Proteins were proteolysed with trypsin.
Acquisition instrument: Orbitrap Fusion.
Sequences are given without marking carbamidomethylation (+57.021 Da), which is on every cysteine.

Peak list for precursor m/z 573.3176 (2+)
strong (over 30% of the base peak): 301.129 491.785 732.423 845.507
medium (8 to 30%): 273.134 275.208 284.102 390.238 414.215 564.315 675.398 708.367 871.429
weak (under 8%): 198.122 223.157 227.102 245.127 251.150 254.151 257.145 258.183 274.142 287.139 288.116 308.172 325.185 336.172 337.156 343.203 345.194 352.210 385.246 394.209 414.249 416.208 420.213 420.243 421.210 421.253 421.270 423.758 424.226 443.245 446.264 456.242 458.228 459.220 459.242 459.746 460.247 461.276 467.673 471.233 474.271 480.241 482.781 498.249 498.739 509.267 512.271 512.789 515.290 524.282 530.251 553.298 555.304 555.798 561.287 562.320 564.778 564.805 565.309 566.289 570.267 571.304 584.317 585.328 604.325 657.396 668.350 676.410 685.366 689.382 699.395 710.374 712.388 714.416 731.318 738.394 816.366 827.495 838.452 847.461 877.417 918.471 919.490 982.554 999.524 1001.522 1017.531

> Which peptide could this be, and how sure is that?
YHLGLTADKK, probability 0.99

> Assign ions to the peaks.
223.157 internal HL-CO, 251.150 internal HL, 258.183 y2-NH3, 273.134 a2, 275.208 y2, 301.129 b2, 308.172 internal HLG, 385.246 internal LGLT, 390.238 y3, 414.215 b3, 414.249 y8-H2O^2, 421.253 internal HLGL, 461.276 y4, 471.233 b4, 482.781 y9-H2O^2, 491.785 y9^2, 562.320 y5, 564.315 p-H2O^2, 564.805 p-NH3^2, 565.309 p-NH3^2 iso1, 584.317 b5, 657.396 y6-H2O, 675.398 y6, 685.366 b6, 714.416 y7-H2O, 732.423 y7, 738.394 b7-H2O, 827.495 y8-H2O, 845.507 y8, 871.429 b8, 982.554 y9, 999.524 b9

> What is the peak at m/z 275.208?
m/z 275.208, ion y2, the last 2 residues (KK), charge 1+.

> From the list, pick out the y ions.
y2, y3, y4, y5, y6, y7, y8 and y9.